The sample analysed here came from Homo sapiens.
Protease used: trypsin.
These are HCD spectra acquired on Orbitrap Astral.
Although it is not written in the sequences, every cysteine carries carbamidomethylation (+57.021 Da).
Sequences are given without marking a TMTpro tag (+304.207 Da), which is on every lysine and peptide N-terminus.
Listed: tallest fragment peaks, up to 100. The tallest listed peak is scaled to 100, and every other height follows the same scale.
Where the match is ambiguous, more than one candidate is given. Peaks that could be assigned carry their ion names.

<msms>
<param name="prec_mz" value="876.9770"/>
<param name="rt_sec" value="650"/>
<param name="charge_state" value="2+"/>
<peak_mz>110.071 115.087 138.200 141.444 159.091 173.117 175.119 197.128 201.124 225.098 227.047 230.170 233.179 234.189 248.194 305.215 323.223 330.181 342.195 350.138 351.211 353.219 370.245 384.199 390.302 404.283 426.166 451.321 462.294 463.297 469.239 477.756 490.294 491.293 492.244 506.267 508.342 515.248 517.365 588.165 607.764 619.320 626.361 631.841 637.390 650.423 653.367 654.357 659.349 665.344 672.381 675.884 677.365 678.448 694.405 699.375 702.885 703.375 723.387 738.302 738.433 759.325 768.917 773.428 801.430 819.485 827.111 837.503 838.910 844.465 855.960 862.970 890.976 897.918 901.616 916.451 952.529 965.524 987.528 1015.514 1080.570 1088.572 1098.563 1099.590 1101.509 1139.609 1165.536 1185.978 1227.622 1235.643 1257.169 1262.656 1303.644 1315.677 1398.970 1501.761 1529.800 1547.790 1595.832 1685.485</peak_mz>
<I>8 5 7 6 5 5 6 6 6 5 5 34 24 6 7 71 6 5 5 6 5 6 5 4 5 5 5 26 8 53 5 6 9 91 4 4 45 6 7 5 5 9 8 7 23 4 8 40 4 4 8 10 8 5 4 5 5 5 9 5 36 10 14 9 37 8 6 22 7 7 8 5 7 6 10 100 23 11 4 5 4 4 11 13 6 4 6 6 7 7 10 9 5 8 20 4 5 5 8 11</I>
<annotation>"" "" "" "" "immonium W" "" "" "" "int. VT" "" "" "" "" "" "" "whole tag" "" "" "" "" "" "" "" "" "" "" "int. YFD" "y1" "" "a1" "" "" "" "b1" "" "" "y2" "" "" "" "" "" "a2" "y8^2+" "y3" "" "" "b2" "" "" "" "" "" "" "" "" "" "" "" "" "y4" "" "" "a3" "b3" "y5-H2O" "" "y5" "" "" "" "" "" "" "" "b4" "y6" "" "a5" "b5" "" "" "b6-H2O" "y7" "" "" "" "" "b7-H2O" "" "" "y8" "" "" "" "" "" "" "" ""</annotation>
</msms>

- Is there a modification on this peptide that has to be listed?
  No, none to report.

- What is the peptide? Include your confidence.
  - WYFDVTEGK [99%]

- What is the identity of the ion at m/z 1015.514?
  m/z 1015.514 is b5: the first 5 residues (WYFDV), charge 1+.